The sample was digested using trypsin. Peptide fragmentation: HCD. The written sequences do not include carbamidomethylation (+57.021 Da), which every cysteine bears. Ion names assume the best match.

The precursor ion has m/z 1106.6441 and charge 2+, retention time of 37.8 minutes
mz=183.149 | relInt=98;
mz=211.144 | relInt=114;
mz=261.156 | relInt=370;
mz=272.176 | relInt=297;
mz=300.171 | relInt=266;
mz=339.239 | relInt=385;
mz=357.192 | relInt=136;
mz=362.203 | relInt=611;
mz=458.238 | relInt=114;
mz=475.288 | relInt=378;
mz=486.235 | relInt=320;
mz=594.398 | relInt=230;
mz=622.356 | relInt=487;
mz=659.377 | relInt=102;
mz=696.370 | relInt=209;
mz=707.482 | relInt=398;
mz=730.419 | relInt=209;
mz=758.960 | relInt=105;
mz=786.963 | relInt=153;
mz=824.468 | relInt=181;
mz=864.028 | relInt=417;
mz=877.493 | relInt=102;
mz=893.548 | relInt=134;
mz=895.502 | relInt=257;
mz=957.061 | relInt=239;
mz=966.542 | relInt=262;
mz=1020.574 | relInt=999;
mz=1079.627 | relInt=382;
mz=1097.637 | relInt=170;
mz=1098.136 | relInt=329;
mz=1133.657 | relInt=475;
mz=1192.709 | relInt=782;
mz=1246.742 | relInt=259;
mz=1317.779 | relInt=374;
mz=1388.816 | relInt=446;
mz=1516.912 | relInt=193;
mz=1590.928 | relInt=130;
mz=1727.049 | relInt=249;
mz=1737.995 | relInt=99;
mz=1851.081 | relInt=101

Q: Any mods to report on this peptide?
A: No, none.

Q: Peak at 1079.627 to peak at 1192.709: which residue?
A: Gap: 113.082 | Match: leucine or isoleucine (L/I) | Residue mass: 113.084

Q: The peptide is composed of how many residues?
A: Residues: 20.

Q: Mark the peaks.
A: 261.156 = y2 | 362.203 = y3 | 475.288 = y4 | 622.356 = y5 | 1020.574 = y9 | 1133.657 = y10 | 1246.742 = y11 | 1317.779 = y12 | 1388.816 = y13 | 1516.912 = y14 | 758.960 = y14++ | 1727.049 = y16 | 864.028 = y16++ | 957.061 = y18++ | 300.171 = b2 | 357.192 = b3 | 486.235 = b4 | 696.370 = b6 | 824.468 = b7 | 895.502 = b8 | 966.542 = b9 | 1079.627 = b10 | 1192.709 = b11 | 1590.928 = b15 | 1737.995 = b16 | 1851.081 = b17 | 877.493 = b8-H2O | 730.419 = b14-H2O++ | 786.963 = b15-H2O++ | 272.176 = a2 | 458.238 = a4 | 1097.637 = parent-H2O++ | 1098.136 = parent-NH3++ | 183.149 = internal-PI-CO | 211.144 = internal-PI | 339.239 = internal-PIK | 594.398 = internal-PIKAAI | 659.377 = internal-PTSIFL

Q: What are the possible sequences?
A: WLGEPIKAAILPTSIFLTNK - 99%

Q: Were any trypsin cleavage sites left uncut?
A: Cleavage was missed after K7, for a total of 1.

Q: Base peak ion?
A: m/z 1020.574 is due to y9, that is, the last 9 residues (PTSIFLTNK), charge 1+.